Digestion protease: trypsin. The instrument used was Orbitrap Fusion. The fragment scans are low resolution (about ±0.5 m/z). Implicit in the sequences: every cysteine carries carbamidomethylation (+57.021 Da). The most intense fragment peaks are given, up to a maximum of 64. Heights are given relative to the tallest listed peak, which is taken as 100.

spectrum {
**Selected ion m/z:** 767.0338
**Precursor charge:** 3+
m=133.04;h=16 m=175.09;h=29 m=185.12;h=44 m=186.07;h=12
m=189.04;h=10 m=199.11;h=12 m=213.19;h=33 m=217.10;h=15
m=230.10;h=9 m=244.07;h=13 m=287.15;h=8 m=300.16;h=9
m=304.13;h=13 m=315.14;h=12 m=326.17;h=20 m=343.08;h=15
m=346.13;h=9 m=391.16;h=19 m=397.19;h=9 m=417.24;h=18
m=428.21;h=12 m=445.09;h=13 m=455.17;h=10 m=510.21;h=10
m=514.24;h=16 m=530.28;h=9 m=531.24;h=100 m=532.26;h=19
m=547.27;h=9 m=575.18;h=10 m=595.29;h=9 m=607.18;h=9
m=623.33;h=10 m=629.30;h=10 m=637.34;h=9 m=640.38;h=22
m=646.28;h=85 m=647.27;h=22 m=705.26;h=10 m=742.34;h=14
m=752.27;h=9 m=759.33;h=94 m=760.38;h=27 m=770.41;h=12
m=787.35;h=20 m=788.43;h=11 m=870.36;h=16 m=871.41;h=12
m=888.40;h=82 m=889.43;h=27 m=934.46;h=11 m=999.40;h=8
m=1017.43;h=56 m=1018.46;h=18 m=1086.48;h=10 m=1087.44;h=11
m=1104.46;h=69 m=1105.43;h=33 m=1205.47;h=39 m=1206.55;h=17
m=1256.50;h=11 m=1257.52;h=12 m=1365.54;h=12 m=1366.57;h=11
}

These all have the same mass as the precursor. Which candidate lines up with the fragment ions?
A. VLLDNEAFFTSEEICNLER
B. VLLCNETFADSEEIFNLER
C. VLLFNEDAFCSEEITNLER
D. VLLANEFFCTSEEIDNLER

D

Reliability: 99%
Ion assignments:
mz,ion
175.09,y1
185.12,a2
213.19,b2
304.13,y2
326.17,b3
397.19,b4
417.24,y3
514.24,y4-NH3
531.24,y4
532.26,y4 13C
623.33,b6-NH3
640.38,b6
646.28,y5
647.27,y5 13C
742.34,y6-NH3
759.33,y6
760.38,y6 13C
770.41,b7-NH3
787.35,b7
788.43,b7 13C
870.36,y7-H2O
888.40,y7
889.43,y7 13C
934.46,b8
999.40,y8-H2O
1017.43,y8
1018.46,y8 13C
1086.48,y9-H2O
1087.44,y9-NH3
1104.46,y9
1105.43,y9 13C
1205.47,y10
1206.55,y10 13C
1365.54,y11
1366.57,y11 13C